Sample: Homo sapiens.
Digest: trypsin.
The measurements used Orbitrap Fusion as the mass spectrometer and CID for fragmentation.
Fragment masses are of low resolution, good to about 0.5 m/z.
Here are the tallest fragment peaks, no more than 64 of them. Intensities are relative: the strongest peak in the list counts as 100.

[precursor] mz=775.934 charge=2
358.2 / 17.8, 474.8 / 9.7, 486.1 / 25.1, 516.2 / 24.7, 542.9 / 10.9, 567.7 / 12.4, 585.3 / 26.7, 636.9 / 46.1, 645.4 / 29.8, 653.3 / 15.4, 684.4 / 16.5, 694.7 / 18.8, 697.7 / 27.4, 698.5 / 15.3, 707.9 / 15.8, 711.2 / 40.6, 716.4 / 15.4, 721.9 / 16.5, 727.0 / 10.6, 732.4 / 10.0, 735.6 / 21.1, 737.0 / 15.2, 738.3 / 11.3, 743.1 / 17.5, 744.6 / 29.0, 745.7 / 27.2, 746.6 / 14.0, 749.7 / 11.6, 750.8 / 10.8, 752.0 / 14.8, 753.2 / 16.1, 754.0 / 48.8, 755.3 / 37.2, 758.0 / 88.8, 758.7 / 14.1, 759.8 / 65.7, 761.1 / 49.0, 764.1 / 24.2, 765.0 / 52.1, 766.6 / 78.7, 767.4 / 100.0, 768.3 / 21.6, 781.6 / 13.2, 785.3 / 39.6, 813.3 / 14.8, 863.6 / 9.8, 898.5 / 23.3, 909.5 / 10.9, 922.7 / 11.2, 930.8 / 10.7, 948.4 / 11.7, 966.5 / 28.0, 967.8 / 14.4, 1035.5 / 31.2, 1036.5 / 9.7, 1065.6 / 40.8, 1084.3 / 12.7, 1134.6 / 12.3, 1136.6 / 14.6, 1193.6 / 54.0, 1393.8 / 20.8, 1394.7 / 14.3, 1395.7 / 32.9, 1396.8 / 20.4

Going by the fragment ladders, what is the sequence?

Converting the precursor at m/z 775.934 (2+) to neutral mass gives 1549.853 Da.

Starting from water plus a proton (19.018), the y series reads from the C-terminus:
y 486.1: +467.1 = an unread stretch
y 585.3: +99.2 = V
y 684.4: +99.1 = V
y 785.3: +100.9 = T
y 898.5: +113.2 = L/I
y 1035.5: +137.0 = H
y 1136.6: +101.1 = T
y 1193.6: +57.0 = G
MH+ exceeds the last y ion by 357.3, corresponding to Q with the terminal +229.16

From the N-terminus, the b series, with one proton (1.007) as its origin:
b1 358.2: +357.2 = Q with the terminal +229.16
b3 516.2: +158.0 = a mass that would fit A + S, or G + T
b4 653.3: +137.1 = H
b 966.5: +313.2 = an unread stretch
b 1065.6: +99.1 = V
Subtract the last b ion from the whole peptide (MH+, less water): 467.3 = an unread stretch

What the steps support is [TMT6plex]-QGTHLTVV{467.1}; they leave the rest open. L is written for L/I.

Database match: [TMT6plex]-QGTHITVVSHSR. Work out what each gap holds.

467.1 = SHSR (calculated 467.224)
The whole peptide comes to 1549.853 Da, against 1549.853 measured.

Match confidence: 99%
Fragment ions:
* 486.1 = y4
* 585.3 = y5
* 684.4 = y6
* 785.3 = y7
* 898.5 = y8
* 1035.5 = y9
* 1136.6 = y10
* 1193.6 = y11
* 358.2 = b1
* 516.2 = b3
* 653.3 = b4
* 966.5 = b7
* 1065.6 = b8
* 948.4 = b7-H2O
* 1134.6 = b9-H2O
* 766.6 = p-H2O^2
* 1036.5 = y9 M+1